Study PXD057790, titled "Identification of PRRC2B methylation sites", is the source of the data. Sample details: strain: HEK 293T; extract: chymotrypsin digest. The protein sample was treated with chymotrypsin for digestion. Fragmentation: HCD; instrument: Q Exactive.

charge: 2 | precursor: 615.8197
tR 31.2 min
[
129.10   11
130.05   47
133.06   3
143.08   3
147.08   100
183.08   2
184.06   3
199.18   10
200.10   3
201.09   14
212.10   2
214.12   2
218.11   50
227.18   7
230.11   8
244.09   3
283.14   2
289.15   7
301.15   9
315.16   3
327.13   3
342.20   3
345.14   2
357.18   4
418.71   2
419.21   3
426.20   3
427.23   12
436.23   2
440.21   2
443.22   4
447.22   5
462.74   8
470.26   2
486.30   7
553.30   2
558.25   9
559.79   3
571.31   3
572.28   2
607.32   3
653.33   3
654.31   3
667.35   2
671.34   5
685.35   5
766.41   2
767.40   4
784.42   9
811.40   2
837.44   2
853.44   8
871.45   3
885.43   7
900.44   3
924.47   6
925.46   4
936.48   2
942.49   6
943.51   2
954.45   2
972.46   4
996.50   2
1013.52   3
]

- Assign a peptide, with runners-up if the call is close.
  ILDQTNVSAAAQ - 0.99

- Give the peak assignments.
  * 147.08 = y1
* 218.11 = y2
* 289.15 = y3
* 447.22 = y5
* 227.18 = b2
* 342.20 = b3
* 470.26 = b4
* 571.31 = b5
* 685.35 = b6
* 784.42 = b7
* 871.45 = b8
* 942.49 = b9
* 1013.52 = b10
* 130.05 = y1-17
* 200.10 = y2-18
* 201.09 = y2-17
* 553.30 = b5-18
* 667.35 = b6-18
* 766.41 = b7-18
* 767.40 = b7-17
* 853.44 = b8-18
* 924.47 = b9-18
* 925.46 = b9-17
* 996.50 = b10-17
* 199.18 = a2
* 143.08 = internal AA
* 212.10 = internal QT-18
* 214.12 = internal NV
* 230.11 = internal QT
* 244.09 = internal DQ
* 283.14 = internal NVS-18
* 301.15 = internal NVS
* 315.16 = internal TNV
* 357.18 = internal LDQ
* 443.22 = internal QTNV

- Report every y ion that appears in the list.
  y1, y2, y3 and y5.

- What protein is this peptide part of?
  Heterogeneous nuclear ribonucleoprotein U (HNRNPU, Q00839), residues 578 to 589.